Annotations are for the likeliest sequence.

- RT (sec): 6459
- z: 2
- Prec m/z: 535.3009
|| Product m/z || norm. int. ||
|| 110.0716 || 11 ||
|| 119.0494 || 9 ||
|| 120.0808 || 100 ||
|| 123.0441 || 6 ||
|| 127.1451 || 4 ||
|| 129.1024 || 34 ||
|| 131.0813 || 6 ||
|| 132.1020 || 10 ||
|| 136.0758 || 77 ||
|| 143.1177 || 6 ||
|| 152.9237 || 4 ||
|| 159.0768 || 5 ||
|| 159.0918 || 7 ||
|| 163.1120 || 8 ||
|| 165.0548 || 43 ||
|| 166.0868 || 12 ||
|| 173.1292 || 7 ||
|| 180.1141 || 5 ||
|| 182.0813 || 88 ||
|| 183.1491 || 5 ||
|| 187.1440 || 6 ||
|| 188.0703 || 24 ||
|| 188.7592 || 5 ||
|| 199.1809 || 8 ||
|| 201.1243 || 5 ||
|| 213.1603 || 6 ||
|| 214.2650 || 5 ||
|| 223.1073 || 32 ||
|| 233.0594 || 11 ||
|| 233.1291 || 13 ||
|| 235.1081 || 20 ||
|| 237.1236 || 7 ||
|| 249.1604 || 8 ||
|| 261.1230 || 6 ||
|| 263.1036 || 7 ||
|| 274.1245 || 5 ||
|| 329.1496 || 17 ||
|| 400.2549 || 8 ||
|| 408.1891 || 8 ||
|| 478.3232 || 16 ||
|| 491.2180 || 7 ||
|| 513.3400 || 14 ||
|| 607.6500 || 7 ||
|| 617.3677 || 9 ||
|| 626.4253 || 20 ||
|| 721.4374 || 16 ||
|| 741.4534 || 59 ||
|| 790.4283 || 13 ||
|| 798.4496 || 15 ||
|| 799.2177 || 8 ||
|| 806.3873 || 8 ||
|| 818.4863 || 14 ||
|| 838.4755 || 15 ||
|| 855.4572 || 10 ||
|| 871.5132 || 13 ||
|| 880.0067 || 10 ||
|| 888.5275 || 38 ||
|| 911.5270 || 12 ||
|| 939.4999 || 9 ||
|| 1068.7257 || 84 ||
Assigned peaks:
* 182.0813 = y1 +Y
* 329.1496 = y2 +F
* 798.4496 = y6
* 911.5270 = y7 +L
* 159.0768 = b2 +AS
* 400.2549 = b4 +LK
* 513.3400 = b5 +L
* 626.4253 = b6 +L
* 741.4534 = b7 +D
* 888.5275 = b8 +F
* 131.0813 = a2
* 173.1292 = int. SL-CO
* 201.1243 = int. SL
* 235.1081 = int. DF-CO
* 263.1036 = int. DF
* 120.0808 = imm. F
* 136.0758 = imm. Y
Ranking:
  ASLKLLDFY	near certain
Mods: none
Formula: C52H80N10O14
Precursor mass error: +1.6 ppm
Matched intensity: 48%
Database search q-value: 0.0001

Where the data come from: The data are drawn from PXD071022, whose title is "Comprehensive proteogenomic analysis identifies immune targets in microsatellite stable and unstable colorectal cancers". Biological source: Homo sapiens. Sample conditions: material: primary tumor tissue (colon); clinical group: colorectal adenocarcinoma; extract: HLA class I peptides (W6/32 immunoprecipitation). Was there a digestion step? No, the peptides were measured without protease treatment. Instrument = Orbitrap Ascend.